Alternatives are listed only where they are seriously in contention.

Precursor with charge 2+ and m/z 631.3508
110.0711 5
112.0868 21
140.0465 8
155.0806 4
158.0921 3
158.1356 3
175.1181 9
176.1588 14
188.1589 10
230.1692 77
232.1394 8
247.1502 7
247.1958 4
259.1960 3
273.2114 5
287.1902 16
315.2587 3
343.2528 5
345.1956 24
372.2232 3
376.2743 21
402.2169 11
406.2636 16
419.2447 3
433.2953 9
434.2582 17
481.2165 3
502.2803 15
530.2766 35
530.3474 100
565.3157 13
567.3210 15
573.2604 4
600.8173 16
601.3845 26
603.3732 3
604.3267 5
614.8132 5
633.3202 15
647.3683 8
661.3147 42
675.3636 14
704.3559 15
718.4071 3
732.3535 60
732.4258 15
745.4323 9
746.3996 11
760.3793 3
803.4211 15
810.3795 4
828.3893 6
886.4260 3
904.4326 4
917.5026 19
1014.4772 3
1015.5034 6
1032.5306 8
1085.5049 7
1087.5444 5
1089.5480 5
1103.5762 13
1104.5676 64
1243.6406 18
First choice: (tmt)-DGQMAPGK(tmt)
Estimated probability: 99%
Lower-ranked matches: none in contention
Mods: a TMT 6/10/11-plex tag on the N-terminus and a TMT 6/10/11-plex tag on K8; Molecular formula: C48[13C]8H94N12[15N]2O16S; Theoretical neutral mass: 1260.6902 Da; Matched intensity: 53%; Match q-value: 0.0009; Taxon: Nematostella vectensis; Measured neutral mass: 1260.687 Da; Order not shown by the fragments: none
Peak identities: [(155.0806, "int PG"), (230.1692, "cleaved tag"), (345.1956, "b1"), (376.2743, "y1"), (402.2169, "b2"), (433.2953, "y2"), (502.2803, "a3"), (530.2766, "b3"), (530.3474, "y3"), (601.3845, "y4"), (633.3202, "a4"), (661.3147, "b4"), (704.3559, "a5"), (732.3535, "b5"), (732.4258, "y5"), (886.4260, "b7"), (917.5026, "y7")]

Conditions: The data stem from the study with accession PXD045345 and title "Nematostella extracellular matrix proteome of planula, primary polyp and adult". The sample under study is from Nematostella vectensis. Sample conditions: material: decellularized mesoglea (extracellular matrix). The proteins underwent trypsin digestion. Spectra from Q Exactive.